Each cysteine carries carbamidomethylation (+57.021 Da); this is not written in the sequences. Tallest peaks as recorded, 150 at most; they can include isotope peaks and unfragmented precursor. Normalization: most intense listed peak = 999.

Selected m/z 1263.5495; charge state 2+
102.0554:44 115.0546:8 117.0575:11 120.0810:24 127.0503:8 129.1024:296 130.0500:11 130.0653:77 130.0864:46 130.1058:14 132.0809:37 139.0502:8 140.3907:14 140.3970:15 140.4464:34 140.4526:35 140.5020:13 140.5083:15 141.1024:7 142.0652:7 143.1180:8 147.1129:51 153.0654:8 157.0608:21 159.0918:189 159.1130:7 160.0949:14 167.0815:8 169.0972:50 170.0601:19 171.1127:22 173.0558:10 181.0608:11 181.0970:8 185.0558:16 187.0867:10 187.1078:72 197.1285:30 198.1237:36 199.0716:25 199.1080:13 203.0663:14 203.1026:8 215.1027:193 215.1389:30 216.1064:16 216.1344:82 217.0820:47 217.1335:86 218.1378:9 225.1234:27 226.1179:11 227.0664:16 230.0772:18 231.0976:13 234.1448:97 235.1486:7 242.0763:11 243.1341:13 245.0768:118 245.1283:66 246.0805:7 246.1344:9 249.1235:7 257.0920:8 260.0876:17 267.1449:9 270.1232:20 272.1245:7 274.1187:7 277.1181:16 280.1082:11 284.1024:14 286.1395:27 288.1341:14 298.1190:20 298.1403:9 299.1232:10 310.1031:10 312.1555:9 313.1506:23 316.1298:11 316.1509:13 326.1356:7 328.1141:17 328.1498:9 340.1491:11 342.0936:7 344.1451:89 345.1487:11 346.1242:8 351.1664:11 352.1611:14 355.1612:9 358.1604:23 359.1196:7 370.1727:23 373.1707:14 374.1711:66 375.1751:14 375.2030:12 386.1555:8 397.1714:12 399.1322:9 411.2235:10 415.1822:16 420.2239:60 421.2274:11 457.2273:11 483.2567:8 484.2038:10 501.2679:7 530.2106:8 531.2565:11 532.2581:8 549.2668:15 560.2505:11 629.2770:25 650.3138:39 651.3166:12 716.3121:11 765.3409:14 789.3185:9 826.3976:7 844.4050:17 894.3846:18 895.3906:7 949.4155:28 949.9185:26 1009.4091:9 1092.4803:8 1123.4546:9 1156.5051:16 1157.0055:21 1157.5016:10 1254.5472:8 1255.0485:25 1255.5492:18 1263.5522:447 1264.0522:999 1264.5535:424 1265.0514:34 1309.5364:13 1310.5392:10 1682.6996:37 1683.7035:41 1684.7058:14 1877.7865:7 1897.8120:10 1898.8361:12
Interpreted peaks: 102.0554 is Imm-E, 120.0810 is Imm-F, 129.1024 is y1-H2O, 130.0864 is y1-NH3, 143.1180 is int LG-CO, 147.1129 is y1, 159.0918 is Imm-W, 160.0949 is Imm-W iso1, 171.1127 is int LG, 173.0558 is int GD, 185.0558 is int DS-H2O, 187.1078 is a2, 199.0716 is int DT-H2O, 203.0663 is int DS, 203.1026 is int TE-CO, 215.1027 is b2, 215.1389 is int EL-CO, 216.1064 is b2 iso1, 216.1344 is y2-H2O, 217.0820 is int DT, 217.1335 is int PF-CO, 218.1378 is int PF-CO iso1, 225.1234 is int EL-H2O, 227.0664 is int DE-H2O, 230.0772 is int ND, 231.0976 is int TE, 234.1448 is y2, 235.1486 is y2 iso1, 242.0763 is int GDS-H2O, 243.1341 is int EL, 245.0768 is int DE, 245.1283 is int PF, 246.0805 is int DE iso1, 246.1344 is int PF iso1, 249.1235 is int FE-CO, 260.0876 is int GDS, 274.1187 is int WS, 277.1181 is int FE, 286.1395 is int LGD, 288.1341 is int EW-CO, 298.1190 is int EW-H2O, 316.1298 is int EW, 316.1509 is a3, 326.1356 is b3-H2O, 328.1141 is int EDT-H2O, 340.1491 is int DEL-H2O, 344.1451 is b3, 345.1487 is b3 iso1, 346.1242 is int EDT, 358.1604 is int DEL, 359.1196 is int NDE, 373.1707 is int LGDS, 374.1711 is int PFE, 375.1751 is int PFE iso1, 415.1822 is int DELG, 420.2239 is y3, 421.2274 is y3 iso1, 457.2273 is b4, 531.2565 is y4-H2O, 549.2668 is y4, 560.2505 is int PFEW, 629.2770 is b6, 650.3138 is y5, 651.3166 is y5 iso1, 716.3121 is b7, 765.3409 is y6, 789.3185 is int PFEWND, 826.3976 is b8-H2O, 844.4050 is b8, 894.3846 is y7, 895.3906 is y7 iso1, 949.4155 is y15²⁺, 949.9185 is y15²⁺ iso1, 1009.4091 is y8, 1123.4546 is y9, 1156.5051 is y19²⁺, 1157.0055 is y19²⁺ iso1, 1157.5016 is y19²⁺ iso2, 1254.5472 is precursor-H2O²⁺, 1255.0485 is precursor-NH3²⁺, 1255.5492 is precursor-NH3²⁺ iso1, 1263.5522 is precursor²⁺, 1264.0522 is precursor²⁺ iso1, 1264.5535 is precursor²⁺ iso2, 1265.0514 is precursor²⁺ iso3, 1309.5364 is y10, 1310.5392 is y10 iso1, 1682.6996 is y13, 1683.7035 is y13 iso1, 1684.7058 is y13 iso2, 1897.8120 is y15
Best candidate: VDELGDSKPFEWNDEDTEWSK
How sure: confident
Theoretical neutral mass: 2525.0870 Da
Share of listed intensity explained: 84%
Bond coverage: 16 of 20
Measured neutral mass: 2525.084 Da

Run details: Sample: Brugia malayi. Conditions of this sample: material: microfilariae; time: microfilariae; treatment: PNGase F deglycosylation in 18O water; extract: total tryptic peptides (no enrichment). Proteolytic enzyme: trypsin. The fragmentation method was HCD, and the measurements were made on Q Exactive.